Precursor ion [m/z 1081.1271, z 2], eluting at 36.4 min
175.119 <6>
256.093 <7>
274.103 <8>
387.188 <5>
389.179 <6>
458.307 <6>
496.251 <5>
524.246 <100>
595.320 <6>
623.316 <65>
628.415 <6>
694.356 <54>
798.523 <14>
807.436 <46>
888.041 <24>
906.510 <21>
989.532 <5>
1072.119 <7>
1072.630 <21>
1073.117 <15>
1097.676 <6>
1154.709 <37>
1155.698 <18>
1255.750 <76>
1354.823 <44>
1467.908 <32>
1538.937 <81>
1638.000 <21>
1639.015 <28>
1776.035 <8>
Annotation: y1+ +R 175.119; y4+ +AIV 458.307; y6+ +GL 628.415; y8+ +GI 798.523; y11+ +GNK 1097.676; y12+ +G 1154.709; y13+ +T 1255.750; y14+ +V 1354.823; y15+ +L 1467.908; y16+ +A 1538.937; y17+ +V 1638.000; y18++ +H 888.041; b3+ +[Acetyl]-SSG 274.103; b4+ +I 387.188; b5+ +H 524.246; b6+ +V 623.316; b7+ +A 694.356; b8+ +L 807.436; b9+ +V 906.510; b3-H2O+ 256.093; b10-H2O+ 989.532; a5+ 496.251; a6+ 595.320; precursor-H2O++ 1072.119; precursor-NH3++ 1072.630; y17+ isotope 1639.015
Sequence: [Acetyl]-SSGIHVALVTGGNKGIGLAIVR (confidence 0.99)
Modified residues: acetylation on the N-terminus | Molecular formula: C95H165N29O28 | Calculated monoisotopic mass: 2160.2379 Da | Matched intensity: 94% | Backbone bonds with an ion: 13 of 21 | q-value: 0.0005 | Protein: Carbonyl reductase [NADPH] 1 (CBR1, P16152) | Taxon: Homo sapiens | Order not shown by the fragments: S1-G3, G12-K14, G15-I16, G17-L18, A19-V21

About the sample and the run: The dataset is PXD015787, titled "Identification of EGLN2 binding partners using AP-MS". Organism: Homo sapiens. Sample details: material: cell lysate GST pull-down; extract: GST affinity purification, tryptic peptides. The enzyme used for digestion was trypsin. The instrument was Q Exactive, and the fragmentation method was HCD.